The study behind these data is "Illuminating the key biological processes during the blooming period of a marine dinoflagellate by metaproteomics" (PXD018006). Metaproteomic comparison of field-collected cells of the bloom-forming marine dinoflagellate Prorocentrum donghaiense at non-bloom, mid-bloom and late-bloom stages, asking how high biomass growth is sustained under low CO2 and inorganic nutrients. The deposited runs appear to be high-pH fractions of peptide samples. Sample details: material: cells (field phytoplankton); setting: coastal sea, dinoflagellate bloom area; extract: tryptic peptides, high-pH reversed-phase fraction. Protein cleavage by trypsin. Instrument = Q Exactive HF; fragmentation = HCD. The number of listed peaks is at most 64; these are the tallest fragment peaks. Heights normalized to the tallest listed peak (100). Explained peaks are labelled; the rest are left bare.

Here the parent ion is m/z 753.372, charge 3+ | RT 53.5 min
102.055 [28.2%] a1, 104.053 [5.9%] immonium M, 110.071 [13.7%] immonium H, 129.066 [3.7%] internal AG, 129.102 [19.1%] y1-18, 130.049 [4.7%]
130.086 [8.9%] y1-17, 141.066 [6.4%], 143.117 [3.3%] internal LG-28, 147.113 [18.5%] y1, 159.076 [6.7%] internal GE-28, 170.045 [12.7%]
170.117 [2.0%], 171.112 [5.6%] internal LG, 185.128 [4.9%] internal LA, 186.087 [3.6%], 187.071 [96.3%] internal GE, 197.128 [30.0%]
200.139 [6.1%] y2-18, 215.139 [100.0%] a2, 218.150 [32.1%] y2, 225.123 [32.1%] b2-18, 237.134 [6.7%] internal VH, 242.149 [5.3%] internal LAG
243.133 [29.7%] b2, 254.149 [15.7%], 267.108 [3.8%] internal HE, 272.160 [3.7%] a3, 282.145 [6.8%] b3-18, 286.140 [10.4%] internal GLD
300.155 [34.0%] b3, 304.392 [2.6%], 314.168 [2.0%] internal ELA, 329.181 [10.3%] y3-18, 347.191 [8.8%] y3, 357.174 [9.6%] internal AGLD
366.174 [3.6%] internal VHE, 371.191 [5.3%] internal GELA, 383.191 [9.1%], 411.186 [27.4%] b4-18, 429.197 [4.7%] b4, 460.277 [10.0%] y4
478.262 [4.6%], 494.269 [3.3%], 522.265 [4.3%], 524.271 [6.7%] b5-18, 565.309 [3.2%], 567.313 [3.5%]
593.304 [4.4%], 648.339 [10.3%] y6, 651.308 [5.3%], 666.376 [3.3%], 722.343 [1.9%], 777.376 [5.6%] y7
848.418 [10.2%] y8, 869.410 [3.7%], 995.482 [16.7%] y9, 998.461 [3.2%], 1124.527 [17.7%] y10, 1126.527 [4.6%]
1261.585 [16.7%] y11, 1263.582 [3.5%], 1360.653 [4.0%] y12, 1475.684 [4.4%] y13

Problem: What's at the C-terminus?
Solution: Lysine, K.

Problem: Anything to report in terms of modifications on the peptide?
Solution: No, none to report.

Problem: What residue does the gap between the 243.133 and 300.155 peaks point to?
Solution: Observed 57.022, residue mass 57.021, matched to glycine (G).

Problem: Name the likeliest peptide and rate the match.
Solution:
#1 ELGELAGLDVHEFAEGMLEAK (0.99)

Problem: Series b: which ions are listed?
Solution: b2, b3 and b4.